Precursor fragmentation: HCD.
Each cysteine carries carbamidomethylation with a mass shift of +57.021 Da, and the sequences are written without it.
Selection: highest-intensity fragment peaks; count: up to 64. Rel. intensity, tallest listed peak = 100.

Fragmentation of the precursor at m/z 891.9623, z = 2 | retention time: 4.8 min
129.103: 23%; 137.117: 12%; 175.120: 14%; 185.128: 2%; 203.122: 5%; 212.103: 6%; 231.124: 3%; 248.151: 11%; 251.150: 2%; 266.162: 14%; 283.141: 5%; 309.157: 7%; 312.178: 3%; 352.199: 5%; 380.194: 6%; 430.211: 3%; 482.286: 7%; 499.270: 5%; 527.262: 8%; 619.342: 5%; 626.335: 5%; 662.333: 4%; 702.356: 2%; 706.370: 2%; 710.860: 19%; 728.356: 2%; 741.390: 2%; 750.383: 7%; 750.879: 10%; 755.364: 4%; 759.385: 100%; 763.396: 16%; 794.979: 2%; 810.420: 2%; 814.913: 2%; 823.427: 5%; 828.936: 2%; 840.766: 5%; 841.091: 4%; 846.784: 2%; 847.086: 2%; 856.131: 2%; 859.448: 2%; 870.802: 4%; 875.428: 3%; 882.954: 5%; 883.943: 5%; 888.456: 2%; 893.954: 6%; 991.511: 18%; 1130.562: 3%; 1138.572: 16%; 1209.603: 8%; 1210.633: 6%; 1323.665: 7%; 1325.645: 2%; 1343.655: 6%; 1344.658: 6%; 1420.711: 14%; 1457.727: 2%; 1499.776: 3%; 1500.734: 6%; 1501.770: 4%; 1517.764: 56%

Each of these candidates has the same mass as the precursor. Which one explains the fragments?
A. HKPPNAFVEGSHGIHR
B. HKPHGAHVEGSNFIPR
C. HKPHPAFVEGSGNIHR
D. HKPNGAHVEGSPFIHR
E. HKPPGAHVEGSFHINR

Answer: A

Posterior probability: 0.99
Fragment annotation: 175.120 (y1); 212.103 (int PN); 248.151 (b2-H2O); 251.150 (int IH); 266.162 (b2); 283.141 (int PNA); 309.157 (int PPN); 312.178 (y2); 380.194 (int PPNA); 430.211 (int PNAF); 482.286 (y4); 527.262 (int PPNAF); 619.342 (y5); 626.335 (int PPNAFV); 662.333 (y12++); 702.356 (y13-NH3++); 706.370 (y6); 710.860 (y13++); 750.383 (y14-H2O++); 750.879 (y14-NH3++); 759.385 (y14++); 763.396 (y7); 814.913 (y15-NH3++); 823.427 (y15++); 882.954 (prec-H2O++); 991.511 (y9); 1138.572 (y10); 1209.603 (y11); 1323.665 (y12); 1420.711 (y13); 1500.734 (y14-NH3); 1517.764 (y14)